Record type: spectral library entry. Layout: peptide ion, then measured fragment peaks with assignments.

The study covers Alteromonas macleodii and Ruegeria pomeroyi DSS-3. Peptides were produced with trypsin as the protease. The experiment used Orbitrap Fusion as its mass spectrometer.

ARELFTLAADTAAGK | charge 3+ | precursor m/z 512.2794
157.133 / 14 int(LA-CO)
159.091 / 76
169.061 / 24
170.060 / 14
171.113 / 35
175.119 / 21
185.128 / 15 int(LA)
187.071 / 25
187.087 / 25
187.144 / 20
199.071 / 11
204.134 / 43 y2
211.118 / 12 b2-NH3
216.114 / 21
242.150 / 19
244.109 / 28
244.165 / 14
270.108 / 22 int(ADT-H2O)
275.171 / 58 y3
282.145 / 14
288.118 / 19 int(ADT)
295.176 / 11
332.693 / 13
336.695 / 13
340.160 / 12 b3-NH3
341.145 / 16
346.208 / 29 y4
353.181 / 16
357.186 / 14 b3
359.156 / 20 int(AADT)
359.698 / 12 b6 2+
368.212 / 12
384.165 / 73
393.237 / 21
400.268 / 11
403.729 / 16
412.159 / 36
430.194 / 20
442.278 / 12 a4
447.257 / 47 y5
470.273 / 31 b4
488.782 / 15
501.233 / 11
501.312 / 55
536.285 / 11
544.294 / 15
553.306 / 16
562.282 / 57 y6
589.347 / 20 a5
617.339 / 43 b5
633.319 / 86 y7
646.366 / 14
664.378 / 70
674.361 / 35
690.392 / 29 a6
700.380 / 80 b6-H2O
704.356 / 90 y8
718.387 / 100 b6
735.414 / 75
803.479 / 25 a7
806.451 / 66
817.441 / 14 y9
831.471 / 40 b7
902.507 / 13 b8
Posterior probability: 99%

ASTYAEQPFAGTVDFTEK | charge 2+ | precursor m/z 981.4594
152.056 / 8
175.119 / 12
201.086 / 8 int(AE)
207.113 / 10 int(YA-CO)
217.133 / 5
219.113 / 5 int(FA)
224.102 / 8
235.107 / 21 int(YA)
237.123 / 11 int(TY-CO)
242.113 / 25 b3-H2O
246.156 / 7
258.108 / 7 int(EQ)
260.126 / 7 b3
265.118 / 7 int(TY)
313.150 / 5
316.164 / 5 int(PFA)
318.145 / 6 int(TYA-H2O)
329.145 / 8 int(AEQ)
334.138 / 6
336.155 / 8 int(TYA)
348.191 / 6
359.170 / 5
360.156 / 5
364.149 / 7 int(YAE)
377.198 / 9 y3
387.165 / 5
395.192 / 5 a4
405.175 / 16 b4-H2O
414.162 / 7
423.188 / 12 b4
431.192 / 5
456.223 / 6
458.202 / 6
476.213 / 7 b5-H2O
494.229 / 8 b5
524.270 / 17 y4
555.291 / 11
587.244 / 7
605.253 / 8 b6-H2O
639.297 / 22 y5
688.327 / 12
738.359 / 10 y6
839.409 / 8 y7
867.890 / 6
896.437 / 20 y8
967.472 / 18 y9
973.477 / 5
1047.481 / 5
1054.534 / 5
1055.522 / 5
1114.560 / 8 y10
1115.042 / 9
1172.565 / 6
1193.574 / 11 y11-H2O
1211.593 / 100 y11
1241.092 / 6
1321.636 / 5 y12-H2O
1322.626 / 21 y12-NH3
1339.653 / 5 y12
1450.681 / 5 y13-H2O
1468.683 / 12 y13
1539.723 / 10 y14
1606.679 / 17
1839.866 / 8
Posterior probability: 99%

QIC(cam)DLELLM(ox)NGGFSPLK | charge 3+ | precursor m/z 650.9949
157.133 / 35
169.133 / 25
171.112 / 25
173.092 / 25
173.128 / 40
175.119 / 96
183.149 / 61
185.128 / 27
197.128 / 61
199.180 / 36
201.123 / 48
211.143 / 31
214.155 / 43 a2
225.123 / 24 b2-NH3
227.175 / 27
229.118 / 27
242.149 / 24 b2
260.197 / 25 y2
276.065 / 38
288.202 / 25
316.113 / 28
345.224 / 45
357.249 / 94 y3
381.248 / 31
385.154 / 24 b3-NH3
389.148 / 30 int(IC(cam)D)
409.245 / 29
420.219 / 29
444.284 / 48 y4
448.217 / 30
458.309 / 49
499.197 / 26 b4-H2O
500.180 / 58 b4-NH3
518.194 / 36 int(C(cam)DLE)
519.254 / 39
526.754 / 32
587.353 / 80
620.332 / 24
621.337 / 26
631.274 / 25
648.370 / 25 y6
676.340 / 53
688.374 / 27 y7-NH3
705.396 / 66 y7
706.381 / 32
718.391 / 58
741.322 / 46 b6-H2O
742.316 / 28 b6-NH3
759.316 / 46
776.399 / 37
777.401 / 52
808.937 / 28
809.448 / 39
819.440 / 100 y8
831.473 / 27
854.406 / 31 b7-H2O
872.409 / 42 b7
878.433 / 29
886.482 / 40
889.479 / 23
890.484 / 39
902.483 / 50
955.449 / 27
966.475 / 47 y9
Posterior probability: 99%

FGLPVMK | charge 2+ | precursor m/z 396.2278
157.134 / 32
158.093 / 10
159.091 / 15
169.133 / 38
170.060 / 8
175.090 / 15
175.119 / 43
177.102 / 42 a2
183.149 / 18
185.129 / 9
185.165 / 12
187.087 / 6 b2-H2O
197.128 / 51
201.123 / 7
203.085 / 6
204.135 / 4
205.097 / 42 b2
211.144 / 9
213.160 / 12
214.155 / 5
217.135 / 8
229.118 / 4
234.123 / 4
237.639 / 7 y4 2+
244.165 / 8
245.128 / 4
255.145 / 5
258.108 / 6
260.142 / 11 y2-H2O
268.165 / 16 int(GLP)
272.172 / 4
274.118 / 23
278.153 / 93 y2
300.155 / 4
302.113 / 6
306.159 / 36
310.212 / 4 int(LPV)
312.177 / 4
315.166 / 4
328.169 / 18 int(PVM)
339.239 / 6
346.178 / 4
359.240 / 5
361.220 / 10
367.233 / 10 int(GLPV)
377.222 / 12 y3
418.740 / 7
421.184 / 5
444.251 / 4
472.326 / 7
474.273 / 100 y4
490.301 / 7
491.279 / 10
498.276 / 4
539.303 / 4
585.330 / 6
587.355 / 27 y5
603.352 / 5
604.362 / 9
605.361 / 13
607.263 / 8
626.336 / 24
644.379 / 45 y6
739.422 / 17
Posterior probability: 99%

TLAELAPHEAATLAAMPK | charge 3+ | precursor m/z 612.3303
155.081 / 3 int(AT-H2O)
157.133 / 3 int(LA-CO)
159.076 / 5
166.061 / 2
173.092 / 4 int(AT)
175.119 / 7
185.092 / 5
185.128 / 3 int(LA)
187.072 / 6
187.144 / 100 a2
201.087 / 12 int(AE)
207.124 / 3 int(PH-CO)
213.087 / 18
215.139 / 26 b2
226.155 / 7 y2-H2O
235.119 / 13 int(PH)
244.165 / 41 y2
286.176 / 6 b3
314.171 / 12 int(LAE)
326.170 / 10
364.161 / 4 int(PHE)
375.205 / 5 y3
383.192 / 2
385.208 / 3 int(AELA)
393.190 / 4
435.197 / 3 int(APHE)
445.244 / 3
446.245 / 3 y4
473.240 / 2
506.236 / 2 int(PHEAA)
517.280 / 3 y5
556.254 / 7
570.297 / 10 y11 2+
575.290 / 2
618.822 / 16 y12 2+
651.320 / 9
654.341 / 3 y13 2+
687.294 / 7
720.369 / 2
748.366 / 3
750.387 / 10
773.408 / 3
791.404 / 3
802.320 / 10
802.450 / 2 y8
810.923 / 6 y16 2+
811.424 / 8 y16 2+ M+1
862.442 / 6
873.485 / 7 y9
897.453 / 10
972.426 / 3
973.446 / 3
991.482 / 2
993.482 / 6
1002.527 / 8 y10
1010.541 / 4
1104.567 / 2 b11
1125.568 / 5
1127.540 / 2
1139.585 / 3 y11
1175.604 / 4
1236.639 / 9 y12
1246.641 / 6
1377.682 / 3
Posterior probability: 99%